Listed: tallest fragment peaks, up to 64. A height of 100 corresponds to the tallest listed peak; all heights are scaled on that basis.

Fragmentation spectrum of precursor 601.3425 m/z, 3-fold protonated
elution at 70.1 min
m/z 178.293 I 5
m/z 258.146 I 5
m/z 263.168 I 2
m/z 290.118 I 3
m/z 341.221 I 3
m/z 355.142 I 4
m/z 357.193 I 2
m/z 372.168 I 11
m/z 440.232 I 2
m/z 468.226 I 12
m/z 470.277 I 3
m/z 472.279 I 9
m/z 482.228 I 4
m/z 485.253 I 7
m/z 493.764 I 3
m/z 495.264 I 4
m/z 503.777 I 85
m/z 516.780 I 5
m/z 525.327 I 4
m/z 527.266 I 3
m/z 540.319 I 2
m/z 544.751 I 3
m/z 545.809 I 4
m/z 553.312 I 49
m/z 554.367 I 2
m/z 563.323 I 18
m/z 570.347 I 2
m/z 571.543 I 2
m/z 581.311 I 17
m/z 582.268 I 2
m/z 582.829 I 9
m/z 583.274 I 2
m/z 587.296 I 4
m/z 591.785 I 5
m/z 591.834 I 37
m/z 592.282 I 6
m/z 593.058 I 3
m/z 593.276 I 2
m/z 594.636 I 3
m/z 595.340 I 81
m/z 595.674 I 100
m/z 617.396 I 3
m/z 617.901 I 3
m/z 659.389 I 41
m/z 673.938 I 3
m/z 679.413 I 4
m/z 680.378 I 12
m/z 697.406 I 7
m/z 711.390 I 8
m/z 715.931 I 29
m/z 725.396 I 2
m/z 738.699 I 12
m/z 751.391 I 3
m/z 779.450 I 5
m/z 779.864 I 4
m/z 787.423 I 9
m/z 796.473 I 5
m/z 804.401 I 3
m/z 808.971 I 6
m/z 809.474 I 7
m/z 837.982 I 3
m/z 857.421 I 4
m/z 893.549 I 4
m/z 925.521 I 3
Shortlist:
1) QGWLLVVPPTGEPRPR (90%)
Calculated monoisotopic mass: 1800.9999 Da
Precursor error: +3.2 ppm
Share of listed intensity explained: 71%
Cleavages seen: 7 of 15
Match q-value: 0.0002
Stretches of unproven order: Q1-G2, L5-V6, P8-T10, G11-E12, P13-R16
Peak labels:
595.674 → precursor-H2O 3+ M+1
503.777 → y(9) 2+
595.340 → precursor-H2O 3+
553.312 → y(10) 2+
659.389 → y(12) 2+
715.931 → y(13) 2+
581.311 → b(5)-NH3
468.226 → b(4)-NH3
680.378 → b(6)-NH3
372.168 → b(3)
711.390 → y(6)
697.406 → b(6)
809.474 → y(14) 2+ M+1
485.253 → b(4)
808.971 → y(14) 2+
779.450 → b(7)-NH3
796.473 → b(7)
525.327 → y(4)
495.264 → y(9)-NH3 2+
355.142 → b(3)-NH3
482.228 → int. PPTGE
470.277 → int. GWLL
263.168 → y(4) 2+
357.193 → int. GWL

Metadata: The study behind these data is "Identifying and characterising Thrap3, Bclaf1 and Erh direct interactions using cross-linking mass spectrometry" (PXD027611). Species: Mus musculus. Endogenous BAF complex was immunoprecipitated with an anti-Arid1a antibody from mouse embryonic stem cell nuclear extracts and cross-linked on beads with the MS-cleavable cross-linker DSSO to map protein interaction surfaces. Several independent cross-linking experiments were analysed, revealing cross-links among co-purifying Thrap3, Bclaf1 and Erh. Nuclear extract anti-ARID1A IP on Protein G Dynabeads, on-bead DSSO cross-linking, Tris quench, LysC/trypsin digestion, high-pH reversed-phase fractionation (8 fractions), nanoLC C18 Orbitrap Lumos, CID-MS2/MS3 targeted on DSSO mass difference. Sample details: strain: mouse embryonic stem cells; material: nuclear extract; treatment: DSSO cross-linking; extract: anti-ARID1A immunoprecipitation, high-pH reversed-phase fractionated. Digestion enzyme: trypsin. Fragmentation: CID; instrument: Orbitrap Fusion Lumos.